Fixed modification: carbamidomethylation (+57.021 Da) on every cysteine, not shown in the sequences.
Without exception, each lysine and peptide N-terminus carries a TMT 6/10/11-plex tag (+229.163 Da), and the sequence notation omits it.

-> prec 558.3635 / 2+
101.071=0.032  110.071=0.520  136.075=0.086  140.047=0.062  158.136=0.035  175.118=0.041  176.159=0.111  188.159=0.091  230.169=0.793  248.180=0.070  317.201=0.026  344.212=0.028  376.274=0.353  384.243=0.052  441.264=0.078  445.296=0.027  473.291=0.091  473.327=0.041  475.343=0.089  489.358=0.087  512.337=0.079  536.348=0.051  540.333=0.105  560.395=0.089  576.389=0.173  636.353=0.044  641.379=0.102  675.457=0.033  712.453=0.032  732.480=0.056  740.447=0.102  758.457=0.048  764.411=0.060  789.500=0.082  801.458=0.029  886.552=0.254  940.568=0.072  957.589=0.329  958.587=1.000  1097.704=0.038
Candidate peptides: {"PGGVTVK": "99%"}
Calculated monoisotopic mass: 1114.7116 Da; Mass error: +0.8 ppm; Intensity explained: 39%; Protein match: 40S ribosomal protein S19 (NEMVEDRAFT_v1g172396, A7SN77); Residues: 2-8; Taxon: Nematostella vectensis; Residues whose order the peaks leave open: none
Ions assigned:
101.071=0.032[unassigned]  110.071=0.520[unassigned]  136.075=0.086[unassigned]  140.047=0.062[unassigned]  158.136=0.035[unassigned]  175.118=0.041[unassigned]  176.159=0.111[unassigned]  188.159=0.091[unassigned]  230.169=0.793[tag ion]  248.180=0.070[unassigned]  317.201=0.026[unassigned]  344.212=0.028[unassigned]  376.274=0.353[y1]  384.243=0.052[b2]  441.264=0.078[b3]  445.296=0.027[unassigned]  473.291=0.091[unassigned]  473.327=0.041[unassigned]  475.343=0.089[y2]  489.358=0.087[unassigned]  512.337=0.079[a4]  536.348=0.051[unassigned]  540.333=0.105[b4]  560.395=0.089[unassigned]  576.389=0.173[y3]  636.353=0.044[unassigned]  641.379=0.102[b5]  675.457=0.033[y4]  712.453=0.032[a6]  732.480=0.056[y5]  740.447=0.102[b6]  758.457=0.048[unassigned]  764.411=0.060[unassigned]  789.500=0.082[y6]  801.458=0.029[unassigned]  886.552=0.254[unassigned]  940.568=0.072[unassigned]  957.589=0.329[unassigned]  958.587=1.000[unassigned]  1097.704=0.038[unassigned]

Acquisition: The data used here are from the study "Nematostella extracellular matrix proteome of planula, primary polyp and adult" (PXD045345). Biological source: Nematostella vectensis. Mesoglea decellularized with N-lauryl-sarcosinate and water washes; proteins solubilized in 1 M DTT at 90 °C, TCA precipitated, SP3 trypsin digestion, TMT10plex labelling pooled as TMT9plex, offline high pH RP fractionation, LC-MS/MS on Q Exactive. Sample details: material: decellularized mesoglea (extracellular matrix). Protein digestion was performed with trypsin. MS instrument: Q Exactive.